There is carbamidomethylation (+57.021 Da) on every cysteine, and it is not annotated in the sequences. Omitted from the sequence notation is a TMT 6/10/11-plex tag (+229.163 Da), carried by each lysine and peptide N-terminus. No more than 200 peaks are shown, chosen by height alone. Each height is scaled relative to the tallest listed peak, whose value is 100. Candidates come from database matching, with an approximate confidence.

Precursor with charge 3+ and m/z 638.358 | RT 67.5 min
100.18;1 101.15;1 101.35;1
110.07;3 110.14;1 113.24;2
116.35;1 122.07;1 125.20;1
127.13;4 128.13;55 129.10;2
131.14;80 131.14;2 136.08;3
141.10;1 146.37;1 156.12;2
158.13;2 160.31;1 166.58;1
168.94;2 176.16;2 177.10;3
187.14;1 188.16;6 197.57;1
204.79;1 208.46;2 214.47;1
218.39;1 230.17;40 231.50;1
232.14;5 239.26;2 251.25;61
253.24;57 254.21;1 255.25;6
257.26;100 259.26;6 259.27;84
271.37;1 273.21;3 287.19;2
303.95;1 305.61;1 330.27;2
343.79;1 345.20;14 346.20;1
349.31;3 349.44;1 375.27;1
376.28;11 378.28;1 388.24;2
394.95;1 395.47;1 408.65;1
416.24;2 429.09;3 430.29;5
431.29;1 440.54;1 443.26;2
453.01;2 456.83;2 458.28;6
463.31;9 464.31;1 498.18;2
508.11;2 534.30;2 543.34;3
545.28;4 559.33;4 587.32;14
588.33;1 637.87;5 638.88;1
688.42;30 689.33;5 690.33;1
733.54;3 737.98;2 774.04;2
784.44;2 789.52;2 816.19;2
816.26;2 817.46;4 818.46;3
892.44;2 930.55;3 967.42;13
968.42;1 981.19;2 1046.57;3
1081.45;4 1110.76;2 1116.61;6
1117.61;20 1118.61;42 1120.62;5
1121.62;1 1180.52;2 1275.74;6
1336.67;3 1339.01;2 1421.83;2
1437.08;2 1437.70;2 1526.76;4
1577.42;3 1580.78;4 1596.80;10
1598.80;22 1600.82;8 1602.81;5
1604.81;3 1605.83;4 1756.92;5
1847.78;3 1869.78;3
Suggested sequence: GEEGSYDNVKK
P(correct): 90%
Formula: C75[13C]12H140N17[15N]3O27
Calculated mass: 1912.0510 Da
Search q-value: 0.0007
Source protein: Solute carrier family 13 (Sodium-dependent dicarboxylate transporter), member 2/3/5 (MGAL_10B063753, A0A8B6EQZ9)
Location: 328-338
Precursor neutral mass: 1912.052 Da
Residues the ladder does not order: G4-S5, Y6-D7, N8-V9
Assigned peaks: 376.28 = y1; 733.54 = y2; 287.19 = b1; 416.24 = b2; 545.28 = b3; 689.33 = b5; 967.42 = b7; 1180.52 = b9; 388.24 = a2; 136.08 = Imm-Y; 230.17 = cleaved tag; 127.13 = reporter; 128.13 = reporter; 131.14 = reporter; 131.14 = reporter; 690.33 = b5 iso1; 968.42 = b7 iso1

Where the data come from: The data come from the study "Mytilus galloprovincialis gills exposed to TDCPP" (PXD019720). The sample was taken from Mytilus galloprovincialis. Experimental condition: run type: fraction series; material: gills; mixed conditions: control, solvent control (acetone) and TDCPP 10 µg/L at 7 and 28 days; extract: high pH reversed-phase peptide fraction; fraction: fraction 3. enzyme=trypsin. MS used: LTQ Orbitrap Elite.